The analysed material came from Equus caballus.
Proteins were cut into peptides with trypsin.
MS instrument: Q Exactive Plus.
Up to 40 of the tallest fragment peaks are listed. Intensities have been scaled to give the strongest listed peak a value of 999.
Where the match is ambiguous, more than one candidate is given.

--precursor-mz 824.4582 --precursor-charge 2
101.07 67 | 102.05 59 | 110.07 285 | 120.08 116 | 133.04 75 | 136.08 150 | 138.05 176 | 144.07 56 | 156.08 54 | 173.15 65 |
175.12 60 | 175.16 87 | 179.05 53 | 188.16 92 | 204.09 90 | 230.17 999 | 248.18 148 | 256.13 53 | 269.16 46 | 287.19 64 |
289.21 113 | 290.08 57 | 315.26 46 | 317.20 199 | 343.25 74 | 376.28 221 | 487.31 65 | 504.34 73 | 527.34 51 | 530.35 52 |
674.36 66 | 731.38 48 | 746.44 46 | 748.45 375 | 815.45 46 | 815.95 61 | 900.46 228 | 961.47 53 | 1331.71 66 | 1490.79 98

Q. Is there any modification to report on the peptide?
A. Yes, it is modified: a TMT 6/10/11-plex tag on the N-terminus and a TMT 6/10/11-plex tag on K11.

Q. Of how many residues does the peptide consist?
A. Length: 11 residues.

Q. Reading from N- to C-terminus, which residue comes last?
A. Lysine (K)

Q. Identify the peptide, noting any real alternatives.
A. (tmt)-SPLSGNDPFQK(tmt)
Match probability: 0.99

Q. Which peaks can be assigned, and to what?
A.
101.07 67 Imm-Q | 102.05 59 unknown | 110.07 285 unknown | 120.08 116 Imm-F | 133.04 75 unknown | 136.08 150 unknown | 138.05 176 unknown | 144.07 56 unknown | 156.08 54 unknown | 173.15 65 unknown |
175.12 60 unknown | 175.16 87 unknown | 179.05 53 unknown | 188.16 92 unknown | 204.09 90 unknown | 230.17 999 cleaved tag | 248.18 148 unknown | 256.13 53 unknown | 269.16 46 unknown | 287.19 64 unknown |
289.21 113 a1+ | 290.08 57 unknown | 315.26 46 unknown | 317.20 199 b1+ | 343.25 74 unknown | 376.28 221 y1+ | 487.31 65 y2-NH3+ | 504.34 73 y2+ | 527.34 51 b3+ | 530.35 52 unknown |
674.36 66 unknown | 731.38 48 unknown | 746.44 46 unknown | 748.45 375 y4+ | 815.45 46 precursor-H2O++ | 815.95 61 precursor-NH3++ | 900.46 228 b7+ | 961.47 53 unknown | 1331.71 66 y10+ | 1490.79 98 unknown

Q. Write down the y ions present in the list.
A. y1, y2, y4 and y10.

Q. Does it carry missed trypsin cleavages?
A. No site was missed.

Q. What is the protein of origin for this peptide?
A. Ig-like domain-containing protein (A0A9L0SDG9), residues 194 to 204; it is shared, with other genes numbering 8.